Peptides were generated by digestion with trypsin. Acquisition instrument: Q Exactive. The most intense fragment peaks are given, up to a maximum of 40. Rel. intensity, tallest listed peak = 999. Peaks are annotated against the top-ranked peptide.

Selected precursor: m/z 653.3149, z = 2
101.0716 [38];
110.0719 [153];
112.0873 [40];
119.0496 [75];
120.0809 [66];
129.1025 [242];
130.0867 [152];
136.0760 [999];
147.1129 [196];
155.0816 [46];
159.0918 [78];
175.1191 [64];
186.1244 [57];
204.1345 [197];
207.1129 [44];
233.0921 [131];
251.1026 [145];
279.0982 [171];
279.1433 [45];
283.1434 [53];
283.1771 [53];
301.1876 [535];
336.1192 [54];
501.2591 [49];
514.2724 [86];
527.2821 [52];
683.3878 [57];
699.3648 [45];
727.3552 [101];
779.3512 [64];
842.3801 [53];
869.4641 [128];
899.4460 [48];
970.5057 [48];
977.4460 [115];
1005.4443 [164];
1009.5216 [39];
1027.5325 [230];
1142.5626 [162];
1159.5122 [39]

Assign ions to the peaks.
147.1129 is y(1) | 204.1345 is y(2) | 301.1876 is y(3) | 527.2821 is y(5) | 683.3878 is y(6) | 869.4641 is y(7) | 970.5057 is y(8) | 1027.5325 is y(9) | 514.2724 is y(9)^2+ | 1142.5626 is y(10) | 279.0982 is b(2) | 336.1192 is b(3) | 779.3512 is b(6) | 1005.4443 is b(8) | 1159.5122 is b(10) | 129.1025 is y(1)-H2O | 130.0867 is y(1)-NH3 | 186.1244 is y(2)-H2O | 283.1771 is y(3)-H2O | 1009.5216 is y(9)-H2O | 251.1026 is a(2) | 977.4460 is a(8) | 155.0816 is int PG | 501.2591 is int GTWR | 112.0873 is R-NH3 immonium | 136.0760 is Y immonium | 159.0918 is W immonium

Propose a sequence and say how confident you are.
  YDGTWRPEPGK	firm

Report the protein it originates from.
Glutamate--tRNA ligase (gltX, Q7WFA9), residues 140 to 150.

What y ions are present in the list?
y1, y2, y3, y5, y6, y7, y8, y9 and y10.

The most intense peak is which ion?
m/z 136.0760 represents Y immonium, namely the immonium ion of tyrosine.

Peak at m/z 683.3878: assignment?
The peak at m/z 683.3878 belongs to y(6), i.e. the last 6 residues (RPEPGK), charge 1+.